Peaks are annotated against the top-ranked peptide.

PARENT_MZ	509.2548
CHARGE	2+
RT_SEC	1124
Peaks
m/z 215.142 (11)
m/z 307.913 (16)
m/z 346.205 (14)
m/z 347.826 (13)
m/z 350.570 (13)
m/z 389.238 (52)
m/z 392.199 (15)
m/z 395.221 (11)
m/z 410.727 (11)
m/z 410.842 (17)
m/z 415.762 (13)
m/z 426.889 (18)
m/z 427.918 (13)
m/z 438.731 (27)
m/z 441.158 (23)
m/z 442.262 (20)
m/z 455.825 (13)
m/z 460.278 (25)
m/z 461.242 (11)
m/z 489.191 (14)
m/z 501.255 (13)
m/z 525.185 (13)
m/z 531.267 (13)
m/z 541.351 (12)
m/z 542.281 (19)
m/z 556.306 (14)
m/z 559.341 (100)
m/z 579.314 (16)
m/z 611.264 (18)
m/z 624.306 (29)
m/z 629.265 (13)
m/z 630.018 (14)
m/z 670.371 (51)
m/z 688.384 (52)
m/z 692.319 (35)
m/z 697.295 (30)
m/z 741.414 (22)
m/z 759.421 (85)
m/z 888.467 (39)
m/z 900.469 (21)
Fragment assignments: 389.238 y3, 441.158 b4-H2O, 442.262 y4-H2O, 460.278 y4, 559.341 y5, 611.264 b6-H2O, 670.371 y6-H2O, 688.384 y6, 741.414 y7-H2O, 759.421 y7, 888.467 y8
Top candidate: EEAEVALEK [firm, 99%]
Chemical formula: C43H72N10O18; Share of listed intensity explained: 51%; Bond coverage: 6 of 8; Protein: Regulator of microtubule dynamics protein 3 (RMDN3, Q1JQC5); Protein positions: 307-315; Stretches of unproven order: L7-K9

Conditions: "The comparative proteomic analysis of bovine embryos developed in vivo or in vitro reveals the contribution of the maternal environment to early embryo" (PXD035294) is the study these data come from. The sample is from Bos taurus. Sample details: material: pool of 4 embryos; time: blastocyst. Proteins were proteolysed with trypsin. Note that the instrument was timsTOF.